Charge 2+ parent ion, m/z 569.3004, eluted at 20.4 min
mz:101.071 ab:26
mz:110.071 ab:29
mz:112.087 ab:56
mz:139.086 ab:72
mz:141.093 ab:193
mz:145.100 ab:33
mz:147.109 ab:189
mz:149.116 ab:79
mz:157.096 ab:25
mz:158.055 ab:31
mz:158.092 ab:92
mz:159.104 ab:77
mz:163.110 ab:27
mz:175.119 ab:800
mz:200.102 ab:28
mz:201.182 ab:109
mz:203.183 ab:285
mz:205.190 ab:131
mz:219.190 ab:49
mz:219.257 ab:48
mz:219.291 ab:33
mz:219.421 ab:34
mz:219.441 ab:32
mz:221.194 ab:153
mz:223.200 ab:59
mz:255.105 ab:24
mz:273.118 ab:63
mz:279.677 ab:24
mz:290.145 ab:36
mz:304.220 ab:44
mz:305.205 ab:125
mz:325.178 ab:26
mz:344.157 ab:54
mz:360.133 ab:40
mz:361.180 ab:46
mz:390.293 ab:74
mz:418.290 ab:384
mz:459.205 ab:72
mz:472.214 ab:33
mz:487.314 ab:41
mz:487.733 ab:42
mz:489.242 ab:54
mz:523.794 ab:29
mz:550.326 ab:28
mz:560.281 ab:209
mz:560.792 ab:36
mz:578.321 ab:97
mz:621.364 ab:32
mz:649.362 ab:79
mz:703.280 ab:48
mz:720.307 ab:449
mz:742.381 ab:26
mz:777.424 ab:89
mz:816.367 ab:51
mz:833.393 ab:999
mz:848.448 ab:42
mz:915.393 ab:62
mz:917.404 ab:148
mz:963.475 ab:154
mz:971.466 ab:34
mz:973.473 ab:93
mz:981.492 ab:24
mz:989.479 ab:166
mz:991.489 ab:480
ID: [iTRAQ8plex]-LC[Carbamidomethyl]AQADR, confident, 99%
Modified residues: an iTRAQ 8-plex tag on the N-terminus and carbamidomethylation on C2
Error: -4.6 ppm
Share of listed intensity explained: 41%
Bond coverage: 6 of 6
From protein: Uncharacterized protein (C7M84_006141, A0A3R7PS80)
Species: Penaeus vannamei
Order not fixed by the main ion series: none
Interpreted peaks: imm Q 101.071 | imm R-NH3 112.087 | y_1-NH3 158.092 | y_1 175.119 | y_2-NH3 273.118 | y_2 290.145 | y_3-NH3 344.157 | int C[Carbamidomethyl]AQ 360.133 | y_3 361.180 | b_1 418.290 | y_4-NH3 472.214 | y_4 489.242 | a_2 550.326 | y_5 560.281 | p-NH3 2+ 560.792 | b_2 578.321 | a_3 621.364 | b_3 649.362 | y_6-NH3 703.280 | y_6 720.307 | b_4 777.424 | b_5 848.448 | b_6 963.475

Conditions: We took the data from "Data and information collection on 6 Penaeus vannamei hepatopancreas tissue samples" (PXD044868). Organism of origin: Penaeus vannamei. Sample details: material: hepatopancreas; treatment: white spot syndrome virus infection; time: 12 h post infection. Enzyme: trypsin. Spectra from Q Exactive HF.